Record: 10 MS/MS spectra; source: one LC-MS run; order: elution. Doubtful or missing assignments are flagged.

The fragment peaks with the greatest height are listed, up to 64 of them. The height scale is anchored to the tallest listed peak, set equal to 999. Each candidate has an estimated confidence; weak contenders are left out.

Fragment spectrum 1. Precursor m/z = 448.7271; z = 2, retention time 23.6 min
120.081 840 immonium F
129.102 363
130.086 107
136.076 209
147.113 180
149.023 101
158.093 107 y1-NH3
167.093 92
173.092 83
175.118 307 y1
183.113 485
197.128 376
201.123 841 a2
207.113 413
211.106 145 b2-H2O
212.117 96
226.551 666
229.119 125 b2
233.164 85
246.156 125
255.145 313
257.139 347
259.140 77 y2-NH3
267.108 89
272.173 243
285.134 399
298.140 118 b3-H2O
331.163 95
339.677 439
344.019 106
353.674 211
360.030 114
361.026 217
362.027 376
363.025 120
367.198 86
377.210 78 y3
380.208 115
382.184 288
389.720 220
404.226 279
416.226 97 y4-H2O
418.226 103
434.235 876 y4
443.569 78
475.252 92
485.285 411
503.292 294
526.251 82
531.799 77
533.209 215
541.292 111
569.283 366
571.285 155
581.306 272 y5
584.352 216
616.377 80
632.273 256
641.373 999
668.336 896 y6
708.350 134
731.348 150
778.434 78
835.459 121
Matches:
* EVSFGTTR - 0.99
Calculated monoisotopic mass: 895.4399 Da | Order not shown by the fragments: E1-V2
Probably co-isolated: HFLNGHGVNVPR, 3+, precursor 449.57. Ions: 272.173 -> y2; 285.134 -> b2; 485.285 -> y4; 569.283 -> b5; 584.352 -> y5; 641.373 -> y6; 778.434 -> y7; 835.459 -> y8

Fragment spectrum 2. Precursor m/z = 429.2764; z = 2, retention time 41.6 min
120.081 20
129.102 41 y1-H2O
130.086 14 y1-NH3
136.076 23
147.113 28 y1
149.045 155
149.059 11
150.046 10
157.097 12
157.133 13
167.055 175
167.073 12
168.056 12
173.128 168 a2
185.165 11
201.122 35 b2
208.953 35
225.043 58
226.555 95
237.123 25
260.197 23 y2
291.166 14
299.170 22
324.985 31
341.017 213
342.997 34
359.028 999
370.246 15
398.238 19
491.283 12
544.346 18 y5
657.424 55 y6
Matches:
* TVIANVLK - 0.90
Calculated monoisotopic mass: 856.5382 Da | Order not shown by the fragments: T1-V2, A4-V6

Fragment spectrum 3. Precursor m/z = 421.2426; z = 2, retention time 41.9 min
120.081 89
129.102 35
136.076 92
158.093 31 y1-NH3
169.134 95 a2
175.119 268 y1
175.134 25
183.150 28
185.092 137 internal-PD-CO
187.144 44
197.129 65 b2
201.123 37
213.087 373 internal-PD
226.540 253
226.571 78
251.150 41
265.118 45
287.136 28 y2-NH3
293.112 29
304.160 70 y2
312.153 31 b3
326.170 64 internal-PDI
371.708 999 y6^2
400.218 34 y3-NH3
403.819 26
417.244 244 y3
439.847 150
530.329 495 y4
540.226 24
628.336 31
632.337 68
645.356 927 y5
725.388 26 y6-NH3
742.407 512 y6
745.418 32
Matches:
* VPDILER - 0.99
Calculated monoisotopic mass: 840.4705 Da | Order not shown by the fragments: none

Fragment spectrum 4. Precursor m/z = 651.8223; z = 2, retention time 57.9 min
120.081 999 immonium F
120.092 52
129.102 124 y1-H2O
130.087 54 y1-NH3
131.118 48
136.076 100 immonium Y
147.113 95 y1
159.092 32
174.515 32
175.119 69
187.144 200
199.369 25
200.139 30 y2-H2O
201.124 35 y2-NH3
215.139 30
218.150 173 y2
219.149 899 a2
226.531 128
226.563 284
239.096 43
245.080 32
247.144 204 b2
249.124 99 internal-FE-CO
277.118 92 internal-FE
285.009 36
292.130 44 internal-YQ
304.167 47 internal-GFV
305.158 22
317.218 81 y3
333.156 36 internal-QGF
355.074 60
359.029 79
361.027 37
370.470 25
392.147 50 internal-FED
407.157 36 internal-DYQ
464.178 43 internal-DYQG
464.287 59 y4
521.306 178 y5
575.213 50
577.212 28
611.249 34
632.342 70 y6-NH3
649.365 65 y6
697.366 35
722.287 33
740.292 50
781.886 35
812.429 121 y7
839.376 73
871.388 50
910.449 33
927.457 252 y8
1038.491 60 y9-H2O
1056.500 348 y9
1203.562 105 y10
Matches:
* VFEDYQGFVAK - 0.99
Calculated monoisotopic mass: 1301.6292 Da | From protein: Pyruvate carboxylase (FOMPIDRAFT_1023509, S8FHS0) | Order not shown by the fragments: none

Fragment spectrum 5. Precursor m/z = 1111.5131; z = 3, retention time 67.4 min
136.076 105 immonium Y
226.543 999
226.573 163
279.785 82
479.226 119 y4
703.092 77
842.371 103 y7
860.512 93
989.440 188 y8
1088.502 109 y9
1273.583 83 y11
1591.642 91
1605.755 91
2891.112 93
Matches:
* YLEKPVATYAMYGDGASNQGQVFEAYNM(ox)AK - 0.60

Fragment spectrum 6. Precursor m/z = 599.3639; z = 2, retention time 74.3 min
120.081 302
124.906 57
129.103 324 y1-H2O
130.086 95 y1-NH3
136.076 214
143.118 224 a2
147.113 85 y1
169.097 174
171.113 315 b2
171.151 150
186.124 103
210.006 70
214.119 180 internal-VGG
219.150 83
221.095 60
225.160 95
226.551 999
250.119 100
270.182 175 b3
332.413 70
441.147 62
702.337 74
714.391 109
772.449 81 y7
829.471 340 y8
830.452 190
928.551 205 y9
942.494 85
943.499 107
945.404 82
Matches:
* AVVVGGLDNLLK - 0.90
Calculated monoisotopic mass: 1196.7129 Da | Order not shown by the fragments: A1-V2, G6-L11

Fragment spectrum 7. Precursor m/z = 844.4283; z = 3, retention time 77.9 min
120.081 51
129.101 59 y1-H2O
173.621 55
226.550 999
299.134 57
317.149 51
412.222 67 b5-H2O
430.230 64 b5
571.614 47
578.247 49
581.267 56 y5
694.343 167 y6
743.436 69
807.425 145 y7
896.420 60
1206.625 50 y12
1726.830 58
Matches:
* GGTITPANSSPLNDGASALILM(ox)SAEK - 0.60

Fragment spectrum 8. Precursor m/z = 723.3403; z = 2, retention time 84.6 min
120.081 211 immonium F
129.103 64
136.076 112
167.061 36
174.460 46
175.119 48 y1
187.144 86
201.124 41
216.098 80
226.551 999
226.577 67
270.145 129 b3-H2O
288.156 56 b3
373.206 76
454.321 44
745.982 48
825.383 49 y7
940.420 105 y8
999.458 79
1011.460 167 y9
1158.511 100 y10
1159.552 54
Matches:
* SSLFADDFASVMR - 0.90
Calculated monoisotopic mass: 1444.6657 Da | From protein: AB hydrolase-1 domain-containing protein (FOMPIDRAFT_1050053, S8E5K1) | Order not shown by the fragments: S1-L3, D7-M12

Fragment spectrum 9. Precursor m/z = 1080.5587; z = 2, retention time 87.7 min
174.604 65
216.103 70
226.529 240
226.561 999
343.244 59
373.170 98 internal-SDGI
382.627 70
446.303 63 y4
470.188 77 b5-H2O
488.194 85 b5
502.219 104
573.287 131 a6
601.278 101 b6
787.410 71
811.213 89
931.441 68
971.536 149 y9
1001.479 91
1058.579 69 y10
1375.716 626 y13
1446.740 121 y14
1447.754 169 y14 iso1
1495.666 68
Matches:
* EVSDGIIAPGYSPEALDVLSK - 0.90
Calculated monoisotopic mass: 2159.0998 Da | From protein: MGS-like domain-containing protein (FOMPIDRAFT_1060110, S8ECN6) | Order not shown by the fragments: E1-G5, P9-Y11, P13-D17, V18-K21

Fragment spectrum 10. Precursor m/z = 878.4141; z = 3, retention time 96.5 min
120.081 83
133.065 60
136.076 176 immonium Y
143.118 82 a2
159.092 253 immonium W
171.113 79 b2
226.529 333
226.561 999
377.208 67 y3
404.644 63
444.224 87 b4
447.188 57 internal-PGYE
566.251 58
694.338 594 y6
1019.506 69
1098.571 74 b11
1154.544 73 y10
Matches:
* AVWSGGQEVLAM(ox)AYDTMIPGYETK - 0.80
* AVWSGGQEVLAMAYDTM(ox)IPGYETK - 0.10

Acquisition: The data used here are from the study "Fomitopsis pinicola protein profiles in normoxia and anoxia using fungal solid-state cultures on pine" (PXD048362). Organism of origin: Fomitopsis pinicola. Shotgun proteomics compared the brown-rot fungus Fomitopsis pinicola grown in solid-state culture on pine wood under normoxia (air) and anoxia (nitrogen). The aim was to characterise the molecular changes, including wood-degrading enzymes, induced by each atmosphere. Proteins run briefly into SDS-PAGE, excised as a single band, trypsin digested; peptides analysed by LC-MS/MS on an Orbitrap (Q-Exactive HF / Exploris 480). The digestion used trypsin. Instrument of acquisition: Orbitrap Exploris 480.